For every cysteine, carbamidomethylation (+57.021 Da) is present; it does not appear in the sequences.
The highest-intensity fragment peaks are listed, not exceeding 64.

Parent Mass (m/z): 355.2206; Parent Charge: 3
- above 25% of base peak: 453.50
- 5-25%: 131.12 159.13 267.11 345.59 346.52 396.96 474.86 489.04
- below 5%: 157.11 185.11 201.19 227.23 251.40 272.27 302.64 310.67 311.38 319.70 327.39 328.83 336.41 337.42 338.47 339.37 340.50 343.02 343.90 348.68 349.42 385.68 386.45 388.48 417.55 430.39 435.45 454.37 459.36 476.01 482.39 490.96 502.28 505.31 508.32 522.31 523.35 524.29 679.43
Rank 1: SALIAAVYKK
Chance of being right: 85%
Not ruled out: none close
Mods: none; Chemical formula: C50H86N12O13; Precursor mass error: -3.5 ppm; Bonds covered: 5 of 9; Order not fixed by the main ion series: A5-K9
Assignments:
a2 131.12
b2 159.13
b3 272.27
y6++ 340.50
prec-H2O+++ 349.42
y7++ 396.96
y8++ 453.50
b9++ 459.36
y9++ 489.04

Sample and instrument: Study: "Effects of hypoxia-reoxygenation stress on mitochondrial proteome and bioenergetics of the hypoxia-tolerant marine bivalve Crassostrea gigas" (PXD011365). This one is from Magallana gigas. Conditions of this sample: material: gill mitochondria; extract: phosphoprotein-enriched mitochondrial proteins. Proteins were proteolysed with trypsin. Fragment tolerance: 0.5 m/z.